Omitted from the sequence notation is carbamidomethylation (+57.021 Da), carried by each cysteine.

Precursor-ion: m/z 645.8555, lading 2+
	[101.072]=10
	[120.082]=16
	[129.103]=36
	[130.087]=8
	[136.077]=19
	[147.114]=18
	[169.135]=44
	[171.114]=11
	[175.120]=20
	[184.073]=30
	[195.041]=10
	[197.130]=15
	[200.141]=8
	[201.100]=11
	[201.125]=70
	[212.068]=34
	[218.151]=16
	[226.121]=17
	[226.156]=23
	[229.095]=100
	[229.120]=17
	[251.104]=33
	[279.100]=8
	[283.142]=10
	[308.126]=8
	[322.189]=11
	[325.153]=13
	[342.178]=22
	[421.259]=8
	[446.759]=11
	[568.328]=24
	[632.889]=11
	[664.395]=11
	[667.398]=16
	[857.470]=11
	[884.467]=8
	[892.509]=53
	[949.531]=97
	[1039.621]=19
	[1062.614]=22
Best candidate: NNLGPQVFVFR
Certainty: firm, 99%
Modified residues: none; Theoretical neutral mass: 1289.6881 Da; Error: +6.5 ppm; Intensity explained: 54%; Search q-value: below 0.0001
Labelled peaks: 101.072 (Imm-Q); 120.082 (Imm-F); 171.114 (int. LG); 175.120 (y1); 201.100 (a2); 212.068 (b2-NH3); 226.121 (int. PQ); 229.095 (b2); 283.142 (int. GPQ); 322.189 (y2); 325.153 (b3-NH3); 342.178 (b3); 421.259 (y3); 446.759 (y7 2+); 568.328 (y4); 667.398 (y5); 892.509 (y7); 949.531 (y8); 1062.614 (y9)

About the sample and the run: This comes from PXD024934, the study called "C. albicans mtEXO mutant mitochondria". The biological material was derived from Candida albicans. Proteolysis: trypsin. The peptide ions were fragmented by HCD; the mass spectrometer was LTQ Orbitrap Elite.